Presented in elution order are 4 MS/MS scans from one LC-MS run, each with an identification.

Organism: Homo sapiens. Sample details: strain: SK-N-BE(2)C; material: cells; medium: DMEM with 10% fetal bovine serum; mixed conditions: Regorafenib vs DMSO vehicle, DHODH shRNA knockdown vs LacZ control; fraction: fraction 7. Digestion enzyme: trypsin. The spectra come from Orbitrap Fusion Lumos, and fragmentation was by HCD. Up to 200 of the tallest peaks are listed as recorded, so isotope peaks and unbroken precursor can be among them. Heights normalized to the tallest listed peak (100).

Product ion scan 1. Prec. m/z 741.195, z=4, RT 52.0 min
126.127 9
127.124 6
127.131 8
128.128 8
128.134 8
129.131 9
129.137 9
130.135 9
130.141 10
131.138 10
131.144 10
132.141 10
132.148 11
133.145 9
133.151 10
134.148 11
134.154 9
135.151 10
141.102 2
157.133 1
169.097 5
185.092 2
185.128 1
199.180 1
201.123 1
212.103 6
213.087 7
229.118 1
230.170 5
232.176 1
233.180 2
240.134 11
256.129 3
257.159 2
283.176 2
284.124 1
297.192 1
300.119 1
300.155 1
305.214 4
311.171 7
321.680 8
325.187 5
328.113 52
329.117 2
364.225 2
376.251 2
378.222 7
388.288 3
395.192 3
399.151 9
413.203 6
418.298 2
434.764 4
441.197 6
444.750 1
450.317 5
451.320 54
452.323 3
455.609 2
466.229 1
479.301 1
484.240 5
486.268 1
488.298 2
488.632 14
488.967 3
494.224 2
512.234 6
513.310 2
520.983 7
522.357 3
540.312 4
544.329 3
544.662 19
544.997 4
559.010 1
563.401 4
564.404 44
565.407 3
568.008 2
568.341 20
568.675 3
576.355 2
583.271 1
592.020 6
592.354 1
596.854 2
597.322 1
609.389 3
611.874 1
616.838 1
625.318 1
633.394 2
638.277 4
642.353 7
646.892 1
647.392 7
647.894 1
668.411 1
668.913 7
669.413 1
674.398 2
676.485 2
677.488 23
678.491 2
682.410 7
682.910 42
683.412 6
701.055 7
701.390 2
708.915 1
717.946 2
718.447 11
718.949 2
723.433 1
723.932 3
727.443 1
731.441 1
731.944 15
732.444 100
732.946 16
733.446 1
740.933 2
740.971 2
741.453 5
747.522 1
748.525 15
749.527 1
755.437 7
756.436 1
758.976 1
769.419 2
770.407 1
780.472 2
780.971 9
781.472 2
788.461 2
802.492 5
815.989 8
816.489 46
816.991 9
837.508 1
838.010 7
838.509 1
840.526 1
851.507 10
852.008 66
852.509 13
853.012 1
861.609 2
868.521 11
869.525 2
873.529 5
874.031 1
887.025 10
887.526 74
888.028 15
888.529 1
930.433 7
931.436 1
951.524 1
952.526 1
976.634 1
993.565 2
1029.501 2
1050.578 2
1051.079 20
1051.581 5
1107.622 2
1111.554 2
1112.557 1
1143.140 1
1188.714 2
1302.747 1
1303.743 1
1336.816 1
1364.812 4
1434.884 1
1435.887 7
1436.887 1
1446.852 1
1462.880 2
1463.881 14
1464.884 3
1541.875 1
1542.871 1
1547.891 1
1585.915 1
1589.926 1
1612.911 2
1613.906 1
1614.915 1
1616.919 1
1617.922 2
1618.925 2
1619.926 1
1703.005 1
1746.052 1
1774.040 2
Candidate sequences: {"(+304.21)-K(+304.21)REEAAAVPAAAPDDLALLK(+304.21)": 0.99}
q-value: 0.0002 | Taxon: Homo sapiens
Identified fragments:
reporter ion: 126.13
reporter ion: 127.12
reporter ion: 127.13
reporter ion: 128.13
reporter ion: 128.13
reporter ion: 129.13
reporter ion: 129.14
reporter ion: 130.14
reporter ion: 130.14
reporter ion: 131.14
reporter ion: 131.14
reporter ion: 132.14
reporter ion: 132.15
reporter ion: 133.15
reporter ion: 133.15
reporter ion: 134.15
reporter ion: 134.15
reporter ion: 135.15
int(PA-CO): 141.10
int(LA-CO): 157.13
int(PA): 169.10
int(PD-CO): 185.09
int(LA): 185.13
int(DL-CO): 201.12
int(PD): 213.09
int(DL): 229.12
int(PAA): 240.13
int(APD): 284.12
int(DLA): 300.16
cleaved tag: 305.21
int(PAAA): 311.17
int(PDD): 328.11
int(PDD) isotope: 329.12
int(APDD): 399.15
int(PDDL): 441.20
y(1)+: 451.32
y(1)+ isotope: 452.32
b(7)+++: 455.61
b(8)+++: 488.63
b(8)+++ isotope: 488.97
int(PDDLA): 512.23
b(9)+++: 520.98
b(10)+++: 544.66
b(10)+++ isotope: 545.00
y(2)+: 564.40
y(2)+ isotope: 565.41
b(11)+++: 568.34
b(11)+++ isotope: 568.68
b(4)++: 576.36
b(12)+++: 592.02
b(12)+++ isotope: 592.35
b(5)++: 611.87
int(PDDLAL): 625.32
b(6)++: 647.39
b(6)++ isotope: 647.89
b(7)-NH3++: 674.40
y(3)+: 677.49
y(3)+ isotope: 678.49
b(7)++: 682.91
b(7)++ isotope: 683.41
b(15)+++: 701.06
b(15)+++ isotope: 701.39
b(8)-H2O++: 723.43
b(8)-NH3++: 723.93
b(8)++: 732.44
b(8)++ isotope: 732.95
b(8)++ 2nd isotope: 733.45
y(4)+: 748.53
y(4)+ isotope: 749.53
b(9)++: 780.97
b(9)++ isotope: 781.47
b(10)++: 816.49
b(10)++ isotope: 816.99
b(11)++: 852.01
b(11)++ isotope: 852.51
b(11)++ 2nd isotope: 853.01
y(5)+: 861.61
b(12)++: 887.53
b(12)++ isotope: 888.03
b(12)++ 2nd isotope: 888.53
y(6)+: 976.63
b(14)++: 993.57
b(15)++: 1051.08
b(15)++ isotope: 1051.58
b(16)++: 1107.62
b(17)++: 1143.14
y(8)+: 1188.71
a(7)+: 1336.82
b(7)+: 1364.81
a(8)+: 1435.89
a(8)+ isotope: 1436.89
b(8)-NH3+: 1446.85
b(8)+: 1463.88
b(8)+ isotope: 1464.88
b(11)+: 1703.01
a(12)+: 1746.05
b(12)+: 1774.04

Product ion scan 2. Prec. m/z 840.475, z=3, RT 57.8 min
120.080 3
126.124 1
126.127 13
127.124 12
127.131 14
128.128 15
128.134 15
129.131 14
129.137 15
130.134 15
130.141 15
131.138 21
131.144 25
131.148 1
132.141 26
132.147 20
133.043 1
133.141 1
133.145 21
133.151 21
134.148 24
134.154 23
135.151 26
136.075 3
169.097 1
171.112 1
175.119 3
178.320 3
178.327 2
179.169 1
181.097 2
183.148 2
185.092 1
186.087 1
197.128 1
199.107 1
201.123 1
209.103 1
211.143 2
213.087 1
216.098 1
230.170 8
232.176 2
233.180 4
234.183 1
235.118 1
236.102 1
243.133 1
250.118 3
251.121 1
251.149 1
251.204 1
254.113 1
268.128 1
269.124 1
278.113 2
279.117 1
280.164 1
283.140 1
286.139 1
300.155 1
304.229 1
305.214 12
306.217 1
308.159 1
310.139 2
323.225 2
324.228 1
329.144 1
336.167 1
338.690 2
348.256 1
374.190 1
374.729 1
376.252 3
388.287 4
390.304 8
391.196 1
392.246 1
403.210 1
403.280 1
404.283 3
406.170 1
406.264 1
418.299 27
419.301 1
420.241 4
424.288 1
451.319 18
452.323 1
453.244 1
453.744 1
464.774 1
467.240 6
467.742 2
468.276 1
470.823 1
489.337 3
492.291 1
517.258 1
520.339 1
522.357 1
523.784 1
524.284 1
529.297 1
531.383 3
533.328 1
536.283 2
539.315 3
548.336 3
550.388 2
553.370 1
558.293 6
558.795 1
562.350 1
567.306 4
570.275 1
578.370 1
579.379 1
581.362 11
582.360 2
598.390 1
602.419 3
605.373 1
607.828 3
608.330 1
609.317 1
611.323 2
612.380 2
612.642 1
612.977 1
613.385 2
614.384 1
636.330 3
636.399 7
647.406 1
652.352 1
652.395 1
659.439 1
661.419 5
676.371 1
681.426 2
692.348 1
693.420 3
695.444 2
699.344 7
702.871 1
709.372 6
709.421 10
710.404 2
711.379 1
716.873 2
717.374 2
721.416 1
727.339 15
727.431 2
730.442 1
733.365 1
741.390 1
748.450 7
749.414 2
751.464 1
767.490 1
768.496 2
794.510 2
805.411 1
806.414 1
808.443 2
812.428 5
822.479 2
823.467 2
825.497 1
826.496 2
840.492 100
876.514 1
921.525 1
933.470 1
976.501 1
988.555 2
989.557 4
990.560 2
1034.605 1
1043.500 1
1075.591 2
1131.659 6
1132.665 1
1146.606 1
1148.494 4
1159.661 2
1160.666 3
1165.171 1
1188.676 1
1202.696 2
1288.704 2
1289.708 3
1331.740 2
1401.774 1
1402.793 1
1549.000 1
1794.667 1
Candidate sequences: {"(+304.21)-GSVISPTELEAPILVPHTAQR": 0.90}
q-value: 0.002 | Taxon: Homo sapiens
Identified fragments:
reporter ion: 126.12
reporter ion: 126.13
reporter ion: 127.12
reporter ion: 127.13
reporter ion: 128.13
reporter ion: 128.13
reporter ion: 129.13
reporter ion: 129.14
reporter ion: 130.13
reporter ion: 130.14
reporter ion: 131.14
reporter ion: 131.14
reporter ion: 131.15
reporter ion: 132.14
reporter ion: 132.15
reporter ion: 133.14
reporter ion: 133.15
reporter ion: 133.15
reporter ion: 134.15
reporter ion: 134.15
reporter ion: 135.15
y(1)+: 175.12
cleaved tag: 305.21
cleaved tag isotope: 306.22
a(3)+: 520.34
b(3)+: 548.34
b(4)+: 661.42
y(6)-NH3+: 692.35
y(6)+: 709.37
b(5)-H2O+: 730.44
b(5)+: 748.45
y(7)+: 808.44
y(8)+: 921.53
y(9)+: 1034.61
b(8)+: 1075.59
y(10)+: 1131.66
y(10)+ isotope: 1132.67
b(9)+: 1188.68
y(11)+: 1202.70
y(12)+: 1331.74
Apparently also in the isolation window: (+304.21)-AYHEQLSVAEITNAC(+57.02)FEPANQMVK(+304.21), 4+, precursor 840.43. Ions: y(1)+ 451.32, b(2)+ 539.32, y(2)+ 550.39, b(3)+ 676.37, y(3)+ 681.43, b(4)+ 805.41, b(5)+ 933.47

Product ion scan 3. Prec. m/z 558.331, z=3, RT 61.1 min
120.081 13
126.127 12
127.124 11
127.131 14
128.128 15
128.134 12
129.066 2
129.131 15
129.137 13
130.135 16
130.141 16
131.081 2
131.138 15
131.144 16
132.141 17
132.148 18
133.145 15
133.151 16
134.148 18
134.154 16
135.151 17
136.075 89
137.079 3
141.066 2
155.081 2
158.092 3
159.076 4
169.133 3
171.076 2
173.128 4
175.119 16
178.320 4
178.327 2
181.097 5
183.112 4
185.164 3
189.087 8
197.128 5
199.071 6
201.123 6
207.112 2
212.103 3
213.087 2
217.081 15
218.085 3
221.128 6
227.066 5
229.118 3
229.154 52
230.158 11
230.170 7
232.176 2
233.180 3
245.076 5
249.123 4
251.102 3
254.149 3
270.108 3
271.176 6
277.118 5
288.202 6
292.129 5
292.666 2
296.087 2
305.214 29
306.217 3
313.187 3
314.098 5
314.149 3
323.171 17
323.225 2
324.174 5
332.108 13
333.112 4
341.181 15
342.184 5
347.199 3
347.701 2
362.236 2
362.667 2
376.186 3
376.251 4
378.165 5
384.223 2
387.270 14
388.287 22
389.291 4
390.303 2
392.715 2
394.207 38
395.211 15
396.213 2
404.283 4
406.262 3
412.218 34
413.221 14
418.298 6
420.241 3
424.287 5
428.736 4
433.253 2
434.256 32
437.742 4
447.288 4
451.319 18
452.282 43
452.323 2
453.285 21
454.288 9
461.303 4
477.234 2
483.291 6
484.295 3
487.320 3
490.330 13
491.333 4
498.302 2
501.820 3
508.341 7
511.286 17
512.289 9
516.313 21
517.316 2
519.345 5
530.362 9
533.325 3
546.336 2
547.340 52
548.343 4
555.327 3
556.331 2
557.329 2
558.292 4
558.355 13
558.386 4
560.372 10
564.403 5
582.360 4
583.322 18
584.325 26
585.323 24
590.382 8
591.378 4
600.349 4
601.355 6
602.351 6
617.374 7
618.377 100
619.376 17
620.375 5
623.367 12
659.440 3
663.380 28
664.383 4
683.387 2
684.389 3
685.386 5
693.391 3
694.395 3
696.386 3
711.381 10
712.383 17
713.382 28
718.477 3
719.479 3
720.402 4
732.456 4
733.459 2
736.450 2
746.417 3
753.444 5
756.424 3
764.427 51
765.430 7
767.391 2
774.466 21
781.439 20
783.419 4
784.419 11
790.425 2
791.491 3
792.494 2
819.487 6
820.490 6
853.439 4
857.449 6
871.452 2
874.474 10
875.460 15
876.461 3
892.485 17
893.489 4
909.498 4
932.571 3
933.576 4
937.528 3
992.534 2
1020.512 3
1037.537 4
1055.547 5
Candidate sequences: {"(+304.21)-AALVDYLDGK(+304.21)": 0.90}
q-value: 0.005 | Taxon: Homo sapiens
Identified fragments:
reporter ion: 126.13
reporter ion: 127.12
reporter ion: 127.13
reporter ion: 128.13
reporter ion: 128.13
reporter ion: 129.13
reporter ion: 129.14
reporter ion: 130.14
reporter ion: 130.14
reporter ion: 131.14
reporter ion: 131.14
reporter ion: 132.14
reporter ion: 132.15
reporter ion: 133.15
reporter ion: 133.15
reporter ion: 134.15
reporter ion: 134.15
reporter ion: 135.15
Imm-Y: 136.08
Imm-Y isotope: 137.08
cleaved tag: 305.21
cleaved tag isotope: 306.22
b(1)+: 376.25
b(2)+: 447.29
y(1)+: 451.32
y(1)+ isotope: 452.32
y(2)-H2O+: 490.33
y(2)-H2O+ isotope: 491.33
y(2)+: 508.34
b(3)+: 560.37
y(3)+: 623.37
b(4)+: 659.44
y(4)+: 736.45
b(5)+: 774.47
b(6)+: 937.53

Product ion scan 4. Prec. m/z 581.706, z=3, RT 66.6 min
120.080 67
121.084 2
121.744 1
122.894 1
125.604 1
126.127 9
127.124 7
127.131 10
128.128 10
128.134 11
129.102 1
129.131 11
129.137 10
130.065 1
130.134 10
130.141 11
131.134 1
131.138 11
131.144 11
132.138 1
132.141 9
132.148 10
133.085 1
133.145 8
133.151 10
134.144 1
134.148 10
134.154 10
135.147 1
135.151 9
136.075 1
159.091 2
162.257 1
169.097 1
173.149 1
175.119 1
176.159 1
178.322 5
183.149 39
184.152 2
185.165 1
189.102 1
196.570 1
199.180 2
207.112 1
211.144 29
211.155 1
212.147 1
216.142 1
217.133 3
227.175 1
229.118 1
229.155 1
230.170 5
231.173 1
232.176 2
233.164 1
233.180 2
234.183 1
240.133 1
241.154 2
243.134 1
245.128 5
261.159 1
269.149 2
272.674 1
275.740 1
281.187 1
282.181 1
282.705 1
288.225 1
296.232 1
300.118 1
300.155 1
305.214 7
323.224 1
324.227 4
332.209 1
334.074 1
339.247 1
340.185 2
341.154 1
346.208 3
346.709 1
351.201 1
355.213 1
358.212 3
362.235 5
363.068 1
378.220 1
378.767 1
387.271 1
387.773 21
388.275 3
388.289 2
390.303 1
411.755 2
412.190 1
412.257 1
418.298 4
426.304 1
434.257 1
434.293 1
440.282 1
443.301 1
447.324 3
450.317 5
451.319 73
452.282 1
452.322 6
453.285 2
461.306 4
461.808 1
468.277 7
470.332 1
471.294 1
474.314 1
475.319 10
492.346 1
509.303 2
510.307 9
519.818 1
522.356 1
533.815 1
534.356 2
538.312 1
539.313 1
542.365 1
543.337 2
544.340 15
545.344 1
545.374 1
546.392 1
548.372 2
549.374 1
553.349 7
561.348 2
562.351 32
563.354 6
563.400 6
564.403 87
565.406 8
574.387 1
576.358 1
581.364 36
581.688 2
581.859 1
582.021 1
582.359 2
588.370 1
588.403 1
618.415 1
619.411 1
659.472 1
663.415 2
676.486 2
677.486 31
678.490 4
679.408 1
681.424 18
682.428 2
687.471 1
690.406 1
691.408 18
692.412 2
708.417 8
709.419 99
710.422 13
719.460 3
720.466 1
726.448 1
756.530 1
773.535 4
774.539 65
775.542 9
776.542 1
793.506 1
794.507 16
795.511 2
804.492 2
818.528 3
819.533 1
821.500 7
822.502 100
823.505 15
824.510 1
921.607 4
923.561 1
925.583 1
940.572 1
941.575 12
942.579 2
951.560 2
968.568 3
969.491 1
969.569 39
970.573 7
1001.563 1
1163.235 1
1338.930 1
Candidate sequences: {"(+304.21)-GLSFLFPLLK(+304.21)": 0.99}
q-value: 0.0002 | Taxon: Homo sapiens
Identified fragments:
Imm-F: 120.08
Imm-F isotope: 121.08
reporter ion: 126.13
reporter ion: 127.12
reporter ion: 127.13
reporter ion: 128.13
reporter ion: 128.13
reporter ion: 129.13
reporter ion: 129.14
reporter ion: 130.13
reporter ion: 130.14
reporter ion: 131.13
reporter ion: 131.14
reporter ion: 131.14
reporter ion: 132.14
reporter ion: 132.14
reporter ion: 132.15
reporter ion: 133.15
reporter ion: 133.15
reporter ion: 134.14
reporter ion: 134.15
reporter ion: 134.15
reporter ion: 135.15
reporter ion: 135.15
int(PL-CO): 183.15
int(PL-CO) isotope: 184.15
int(LL-CO): 199.18
int(PL): 211.14
int(PL) isotope: 212.15
int(FP-CO): 217.13
int(LL): 227.18
int(FL-CO): 233.16
int(FP): 245.13
int(FL): 261.16
y(2)++: 282.71
cleaved tag: 305.21
int(PLL): 324.23
y(3)++: 339.25
int(LFP): 358.21
b(1)+: 362.24
y(4)++: 387.77
y(4)++ isotope: 388.28
y(1)-NH3+: 434.29
a(2)+: 447.32
y(1)+: 451.32
y(1)+ isotope: 452.32
y(5)++: 461.31
y(5)++ isotope: 461.81
int(LFPL): 471.29
b(2)+: 475.32
a(3)+: 534.36
b(3)-H2O+: 544.34
b(3)-H2O+ isotope: 545.34
y(2)-H2O+: 546.39
b(3)+: 562.35
b(3)+ isotope: 563.35
y(2)+: 564.40
y(2)+ isotope: 565.41
y(3)-H2O+: 659.47
y(3)+: 677.49
y(3)+ isotope: 678.49
a(4)+: 681.42
a(4)+ isotope: 682.43
b(4)-H2O+: 691.41
b(4)-H2O+ isotope: 692.41
b(4)+: 709.42
b(4)+ isotope: 710.42
y(4)-H2O+: 756.53
y(4)+: 774.54
y(4)+ isotope: 775.54
y(4)+ 2nd isotope: 776.54
a(5)+: 794.51
a(5)+ isotope: 795.51
b(5)-H2O+: 804.49
b(5)+: 822.50
b(5)+ isotope: 823.51
b(5)+ 2nd isotope: 824.51
y(5)+: 921.61
a(6)+: 941.58
a(6)+ isotope: 942.58
b(6)-H2O+: 951.56
b(6)+: 969.57
b(6)+ isotope: 970.57